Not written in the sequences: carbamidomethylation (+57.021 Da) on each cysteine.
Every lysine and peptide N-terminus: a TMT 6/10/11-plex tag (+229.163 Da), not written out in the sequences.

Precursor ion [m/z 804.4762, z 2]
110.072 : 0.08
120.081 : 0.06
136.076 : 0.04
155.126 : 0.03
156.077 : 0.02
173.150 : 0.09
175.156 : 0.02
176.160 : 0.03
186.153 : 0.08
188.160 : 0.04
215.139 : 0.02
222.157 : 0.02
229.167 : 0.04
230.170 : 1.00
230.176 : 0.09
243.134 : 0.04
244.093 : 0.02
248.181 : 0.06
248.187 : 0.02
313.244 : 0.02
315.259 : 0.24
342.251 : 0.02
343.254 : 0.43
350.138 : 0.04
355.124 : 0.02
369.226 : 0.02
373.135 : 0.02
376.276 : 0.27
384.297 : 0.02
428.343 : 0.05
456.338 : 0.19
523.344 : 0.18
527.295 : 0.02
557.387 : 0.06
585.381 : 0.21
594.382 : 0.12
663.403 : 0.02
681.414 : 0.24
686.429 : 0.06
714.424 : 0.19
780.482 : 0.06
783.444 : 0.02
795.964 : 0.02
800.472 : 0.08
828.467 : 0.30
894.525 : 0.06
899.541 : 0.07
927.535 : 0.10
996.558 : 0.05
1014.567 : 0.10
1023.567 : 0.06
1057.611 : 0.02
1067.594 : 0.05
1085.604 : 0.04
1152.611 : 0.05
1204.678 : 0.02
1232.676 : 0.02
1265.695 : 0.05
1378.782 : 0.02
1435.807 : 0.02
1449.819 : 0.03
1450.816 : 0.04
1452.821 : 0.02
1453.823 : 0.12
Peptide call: LLEENVSAFK
Probability correct: 99%
Molecular formula: C68[13C]8H124N14[15N]2O21 | Precursor error: +2.6 ppm | Matched intensity: 81% | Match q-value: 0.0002 | Source protein: Structural maintenance of chromosomes protein 4 (SMC4, Q9NTJ3) | Residues: 858-867 | Observed mass: 1606.938 Da
Annotation:
110.072 : 0.08 unknown
120.081 : 0.06 imm F
136.076 : 0.04 unknown
155.126 : 0.03 unknown
156.077 : 0.02 unknown
173.150 : 0.09 unknown
175.156 : 0.02 unknown
176.160 : 0.03 unknown
186.153 : 0.08 unknown
188.160 : 0.04 unknown
215.139 : 0.02 int. LE-CO
222.157 : 0.02 unknown
229.167 : 0.04 unknown
230.170 : 1.00 intact tag
230.176 : 0.09 unknown
243.134 : 0.04 int. LE
244.093 : 0.02 int. EN
248.181 : 0.06 unknown
248.187 : 0.02 unknown
313.244 : 0.02 unknown
315.259 : 0.24 a1
342.251 : 0.02 unknown
343.254 : 0.43 b1
350.138 : 0.04 unknown
355.124 : 0.02 int. EEN-H2O
369.226 : 0.02 unknown
373.135 : 0.02 int. EEN
376.276 : 0.27 y1
384.297 : 0.02 unknown
428.343 : 0.05 a2
456.338 : 0.19 b2
523.344 : 0.18 y2
527.295 : 0.02 unknown
557.387 : 0.06 a3
585.381 : 0.21 b3
594.382 : 0.12 y3
663.403 : 0.02 y4-H2O
681.414 : 0.24 y4
686.429 : 0.06 a4
714.424 : 0.19 b4
780.482 : 0.06 y5
783.444 : 0.02 unknown
795.964 : 0.02 parent-NH3^2
800.472 : 0.08 a5
828.467 : 0.30 b5
894.525 : 0.06 y6
899.541 : 0.07 a6
927.535 : 0.10 b6
996.558 : 0.05 b7-H2O
1014.567 : 0.10 b7
1023.567 : 0.06 y7
1057.611 : 0.02 a8
1067.594 : 0.05 b8-H2O
1085.604 : 0.04 b8
1152.611 : 0.05 y8
1204.678 : 0.02 a9
1232.676 : 0.02 b9
1265.695 : 0.05 y9
1378.782 : 0.02 unknown
1435.807 : 0.02 unknown
1449.819 : 0.03 unknown
1450.816 : 0.04 unknown
1452.821 : 0.02 unknown
1453.823 : 0.12 unknown

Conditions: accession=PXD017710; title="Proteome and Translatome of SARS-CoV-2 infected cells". Source organism: Homo sapiens. Experimental condition: run type: fraction series; material: cells; fraction: 5. The digesting enzyme was trypsin. Fragmentation by HCD; spectra measured on Q Exactive HF.